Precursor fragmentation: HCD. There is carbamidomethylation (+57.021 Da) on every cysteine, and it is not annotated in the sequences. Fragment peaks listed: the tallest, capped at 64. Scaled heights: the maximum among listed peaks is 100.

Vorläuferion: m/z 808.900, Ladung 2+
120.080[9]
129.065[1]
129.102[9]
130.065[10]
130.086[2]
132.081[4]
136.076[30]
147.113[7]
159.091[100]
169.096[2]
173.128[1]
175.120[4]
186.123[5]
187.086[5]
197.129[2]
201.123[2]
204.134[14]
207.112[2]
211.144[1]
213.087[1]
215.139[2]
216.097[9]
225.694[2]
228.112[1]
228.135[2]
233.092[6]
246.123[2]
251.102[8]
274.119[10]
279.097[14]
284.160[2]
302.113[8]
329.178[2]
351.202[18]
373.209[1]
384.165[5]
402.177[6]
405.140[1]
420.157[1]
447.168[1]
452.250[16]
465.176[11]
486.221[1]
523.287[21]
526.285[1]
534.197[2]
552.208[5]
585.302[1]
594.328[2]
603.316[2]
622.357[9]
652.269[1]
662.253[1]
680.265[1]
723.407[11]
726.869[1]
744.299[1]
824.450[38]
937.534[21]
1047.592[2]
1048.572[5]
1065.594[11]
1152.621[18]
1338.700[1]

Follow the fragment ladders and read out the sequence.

The precursor has m/z 808.900 and charge 2+, which gives a neutral mass of 1615.785 Da.

The y-ion series, read from the C-terminus, with a start of 19.018 (water plus a proton):
y1 147.113: +128.095 = K
y2 204.134: +57.021 = G
y3 351.202: +147.068 = F
y4 452.250: +101.048 = T
y5 523.287: +71.037 = A
y6 622.357: +99.070 = V
y7 723.407: +101.050 = T
y8 824.450: +101.043 = T
y9 937.534: +113.084 = L/I
y10 1065.594: +128.060 = Q
y11 1152.621: +87.027 = S
y12 1338.700: +186.079 = W
Beyond the last y ion, up to the whole peptide (MH+): 278.09 = a gap that may be D + Y, or F + M, or M + M(+15.99) (this step gives no order)

The b series goes from the N-terminus, and its starting value is a proton (1.007):
b2 279.097: +278.090 = a gap that may be D + Y, or F + M, or M + M(+15.99) (this step gives no order)
b3 465.176: +186.079 = W
b4 552.208: +87.032 = S
b5 680.265: +128.057 = Q

Putting the steps together: <gap 278.090>WSQLTTVATFGK. This is not a full sequence. L = Leu or Ile.

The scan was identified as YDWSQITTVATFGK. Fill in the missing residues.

278.090 = YD (calculated 278.090)
Calculated mass 1615.788 Da; observed 1615.785 Da.

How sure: confident
Explained peaks: 120.080 imm F, 129.102 y1-H2O, 130.086 y1-NH3, 136.076 imm Y, 147.113 y1, 159.091 imm W, 173.128 internal TV-CO, 186.123 y2-H2O, 197.129 internal IT-H2O, 201.123 internal TV, 204.134 y2, 215.139 internal IT, 216.097 internal SQ, 246.123 internal WS-CO, 251.102 a2, 274.119 internal WS, 279.097 b2, 302.113 internal DW, 351.202 y3, 373.209 internal TTVA, 384.165 internal WSQ-H2O, 402.177 internal WSQ, 447.168 b3-H2O, 452.250 y4, 465.176 b3, 523.287 y5, 534.197 b4-H2O, 552.208 b4, 622.357 y6, 652.269 a5, 662.253 b5-H2O, 680.265 b5, 723.407 y7, 824.450 y8, 937.534 y9, 1048.572 y10-NH3, 1065.594 y10, 1152.621 y11, 1338.700 y12